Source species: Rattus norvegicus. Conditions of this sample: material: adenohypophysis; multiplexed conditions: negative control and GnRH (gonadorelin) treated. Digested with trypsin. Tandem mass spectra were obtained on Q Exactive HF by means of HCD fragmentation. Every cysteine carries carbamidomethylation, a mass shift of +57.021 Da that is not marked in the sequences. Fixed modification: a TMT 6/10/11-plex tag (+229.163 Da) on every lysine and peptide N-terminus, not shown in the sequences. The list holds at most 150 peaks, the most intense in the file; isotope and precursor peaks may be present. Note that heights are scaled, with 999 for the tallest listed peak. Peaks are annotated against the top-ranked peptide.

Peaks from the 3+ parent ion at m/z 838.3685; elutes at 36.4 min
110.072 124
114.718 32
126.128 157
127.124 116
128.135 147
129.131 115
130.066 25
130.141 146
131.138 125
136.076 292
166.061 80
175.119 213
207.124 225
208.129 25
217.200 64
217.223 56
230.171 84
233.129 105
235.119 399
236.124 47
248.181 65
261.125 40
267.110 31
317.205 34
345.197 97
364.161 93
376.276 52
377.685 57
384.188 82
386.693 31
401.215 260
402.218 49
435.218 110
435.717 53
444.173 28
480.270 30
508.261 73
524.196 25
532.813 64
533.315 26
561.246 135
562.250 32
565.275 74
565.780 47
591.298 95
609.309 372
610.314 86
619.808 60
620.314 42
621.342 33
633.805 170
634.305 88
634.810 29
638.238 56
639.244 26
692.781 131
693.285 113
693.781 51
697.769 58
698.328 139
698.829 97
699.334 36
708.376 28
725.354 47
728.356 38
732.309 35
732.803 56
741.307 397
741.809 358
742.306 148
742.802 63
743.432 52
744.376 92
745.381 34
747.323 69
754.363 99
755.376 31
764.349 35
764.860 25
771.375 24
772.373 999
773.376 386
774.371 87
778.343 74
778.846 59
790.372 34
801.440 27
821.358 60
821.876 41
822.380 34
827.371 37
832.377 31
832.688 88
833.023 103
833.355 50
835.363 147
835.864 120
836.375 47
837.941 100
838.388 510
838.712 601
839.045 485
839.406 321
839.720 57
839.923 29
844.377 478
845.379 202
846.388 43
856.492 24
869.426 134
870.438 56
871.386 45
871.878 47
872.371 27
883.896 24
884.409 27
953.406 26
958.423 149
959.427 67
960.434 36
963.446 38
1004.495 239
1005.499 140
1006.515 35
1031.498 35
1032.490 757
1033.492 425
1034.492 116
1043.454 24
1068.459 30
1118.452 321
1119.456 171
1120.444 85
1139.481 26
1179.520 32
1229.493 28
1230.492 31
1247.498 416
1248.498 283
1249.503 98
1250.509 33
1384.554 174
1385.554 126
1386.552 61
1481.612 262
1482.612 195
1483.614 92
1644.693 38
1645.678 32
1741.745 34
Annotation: 772.37 [b_4], 1032.49 [b_6], 844.38 [y_6], 1033.49 [b_6 13C], 1247.50 [y_9], 235.12 [internal PH], 741.31 [y_11^2], 773.38 [b_4 13C], 609.31 [b_3], 741.81 [y_11^2 13C], 1118.45 [y_8], 136.08 [Y immonium], 1248.50 [y_9 13C], 1481.61 [y_11], 401.22 [y_3], 1004.50 [a_6], 207.12 [internal PH-CO], 175.12 [y_1], 845.38 [y_6 13C], 1482.61 [y_11 13C], 1384.55 [y_10], 1119.46 [y_8 13C], 633.81 [b_8^2], 126.13 [tag reporter], 958.42 [y_7], 742.31 [y_11^2 13C2], 835.36 [b_11^2], 128.14 [tag reporter], 130.14 [tag reporter], 1005.50 [a_6 13C], 698.33 [b_9^2], 561.25 [y_4], 869.43 [b_5], 692.78 [y_10^2], 1385.55 [y_10 13C], 131.14 [tag reporter], 110.07 [H immonium], 835.86 [b_11^2 13C], 1034.49 [b_6 13C2], 127.12 [tag reporter], 129.13 [tag reporter], 693.29 [y_10^2 13C], 233.13 [internal YP-CO], 833.02 [p-NH3^3 13C], 754.36 [b_4-H2O], 1249.50 [y_9 13C2], 698.83 [b_9^2 13C], 345.20 [b_1], 591.30 [b_3-H2O], 364.16 [internal PHE], 1483.61 [y_11 13C2], 744.38 [a_4], 832.69 [p-NH3^3], 634.31 [b_8^2 13C], 610.31 [b_3 13C], 230.17 [intact tag], 384.19 [y_3-NH3], 778.34 [b_10^2], 508.26 [b_2], 747.32 [y_5], 959.43 [y_7 13C], 742.80 [y_11^2 13C3], 1386.55 [y_10 13C2], 778.85 [b_10^2 13C], 638.24 [internal PHECN], 870.44 [b_5 13C], 693.78 [y_10^2 13C2], 833.36 [p-NH3^3 13C2], 402.22 [y_3 13C], 236.12 [internal PH 13C], 846.39 [y_6 13C2], 261.13 [internal YP], 699.33 [b_9^2 13C2], 960.43 [y_7 13C2], 732.31 [y_11-H2O^2], 317.21 [a_1], 745.38 [a_4 13C], 1250.51 [y_9 13C3], 562.25 [y_4 13C], 1230.49 [y_9-H2O 13C], 267.11 [internal HE], 480.27 [a_2], 634.81 [b_8^2 13C2], 444.17 [internal PWC], 1229.49 [y_9-H2O], 639.24 [internal PHECN 13C], 208.13 [internal PH-CO 13C], 524.20 [internal PHEC], 883.90 [b_12^2]
First choice: DYTYPYPHECNPWCPER (0.99)
PTMs: only the fixed ones
Precursor error: +2.3 ppm
Explained intensity: 75%
Source protein: Cysteine-rich secretory protein LCCL domain containing 2 (Crispld2, A0A0G2JUW3)
Species: Rattus norvegicus